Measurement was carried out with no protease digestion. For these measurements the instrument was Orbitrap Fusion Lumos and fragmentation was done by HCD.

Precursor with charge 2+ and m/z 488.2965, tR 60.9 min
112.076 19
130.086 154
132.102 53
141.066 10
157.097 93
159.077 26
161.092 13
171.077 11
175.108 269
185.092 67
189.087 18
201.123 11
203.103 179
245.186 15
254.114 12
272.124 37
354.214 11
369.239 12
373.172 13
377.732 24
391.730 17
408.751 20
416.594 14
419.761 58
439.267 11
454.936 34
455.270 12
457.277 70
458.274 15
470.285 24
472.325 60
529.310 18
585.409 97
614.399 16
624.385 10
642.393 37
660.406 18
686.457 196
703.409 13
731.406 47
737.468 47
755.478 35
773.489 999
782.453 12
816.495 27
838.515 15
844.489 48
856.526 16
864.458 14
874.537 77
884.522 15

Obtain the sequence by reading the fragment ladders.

A neutral mass of 974.578 Da follows from the precursor at m/z 488.2965 with charge 2+.

y ions read from the C-terminal end; the starting point is water plus a proton (19.018):
y1 132.102: +113.084 = L/I
y2 245.186: +113.084 = L/I
y4 472.325: +227.139 = a gap that could be A + R, or L/I + N, or Q + V
y5 585.409: +113.084 = L/I
y6 686.457: +101.048 = T
y7 773.489: +87.032 = S
y8 874.537: +101.048 = T
Interval from the last y ion to the full peptide (MH+): 101.05 = T

Start at 1.007 (a proton) and follow the b series from the N-terminus:
b2 203.103: +202.096 = a gap that could be A + M, or C + V, or T + T
b? 731.406: +528.303 = an open gap
b? 844.489: +113.083 = L/I
Last b ion to whole peptide (MH+, less water): 113.09 = L/I

Partial sequence: TTSTL<gap 227.139>LL. Mass does not tell L from I, so L stands for either.

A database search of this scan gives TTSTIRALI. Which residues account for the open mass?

227.139: RA, 227.138 by calculation
Whole peptide: calculated 974.576 Da, measured 974.578.

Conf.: 0.99
Annotation:
- y1, 132.102
- y2, 245.186
- y4, 472.325
- y5, 585.409
- y6, 686.457
- y7, 773.489
- y8, 874.537
- b2, 203.103
- b7, 731.406
- b8, 844.489
- y7-18, 755.478
- y8-18, 856.526
- b2-18, 185.092
- b3-18, 272.124
- b4-18, 373.172
- a2, 175.108
- a7, 703.409
- a8, 816.495
- internal TS-28, 161.092
- internal TS-18, 171.077
- internal TS, 189.087
- internal STIR, 458.274